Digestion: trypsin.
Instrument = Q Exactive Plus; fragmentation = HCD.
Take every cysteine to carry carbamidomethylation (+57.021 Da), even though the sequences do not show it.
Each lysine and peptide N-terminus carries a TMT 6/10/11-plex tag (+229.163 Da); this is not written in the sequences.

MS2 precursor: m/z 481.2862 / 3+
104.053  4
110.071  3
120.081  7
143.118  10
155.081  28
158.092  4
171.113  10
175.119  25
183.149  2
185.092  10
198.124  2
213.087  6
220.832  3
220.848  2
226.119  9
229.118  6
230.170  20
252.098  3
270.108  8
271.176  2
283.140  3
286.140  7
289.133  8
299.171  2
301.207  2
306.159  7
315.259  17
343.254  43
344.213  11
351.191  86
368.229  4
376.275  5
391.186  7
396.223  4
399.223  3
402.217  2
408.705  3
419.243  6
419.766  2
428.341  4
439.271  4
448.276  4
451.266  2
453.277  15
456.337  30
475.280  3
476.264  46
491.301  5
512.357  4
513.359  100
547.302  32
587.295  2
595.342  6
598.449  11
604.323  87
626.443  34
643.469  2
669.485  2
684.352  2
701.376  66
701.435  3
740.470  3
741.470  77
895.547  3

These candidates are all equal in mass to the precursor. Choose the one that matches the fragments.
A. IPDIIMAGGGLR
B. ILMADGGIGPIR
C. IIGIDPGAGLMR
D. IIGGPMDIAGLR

C fits best. Ion types: b and y; matched: 2 for A, 3 for B, 15 for C and 4 for D.

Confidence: 0.99
Fragment ions:
| m/z | ion |
|---|---|
| 175.12 | y1 |
| 306.16 | y2 |
| 419.24 | y3 |
| 476.26 | y4 |
| 547.30 | y5 |
| 604.32 | y6 |
| 701.38 | y7 |
| 351.19 | y7++ |
| 408.71 | y8++ |
| 343.25 | b1 |
| 456.34 | b2 |
| 513.36 | b3 |
| 626.44 | b4 |
| 741.47 | b5 |
| 895.55 | b7 |
| 158.09 | y1-NH3 |
| 289.13 | y2-NH3 |
| 402.22 | y3-NH3 |
| 587.30 | y6-NH3 |
| 684.35 | y7-NH3 |
| 315.26 | a1 |
| 428.34 | a2 |
| 598.45 | a4 |
| 475.28 | parent-H2O+++ |
| 143.12 | internal IG-CO |
| 155.08 | internal PG |
| 171.11 | internal IG |
| 185.09 | internal DP-CO |
| 213.09 | internal DP |
| 226.12 | internal PGA |
| 229.12 | internal ID |
| 270.11 | internal DPG |
| 283.14 | internal PGAG |
| 286.14 | internal GID |
| 299.17 | internal GAGL |
| 396.22 | internal PGAGL |
| 399.22 | internal IGID |
| 104.05 | imm M |
| 230.17 | cleaved tag |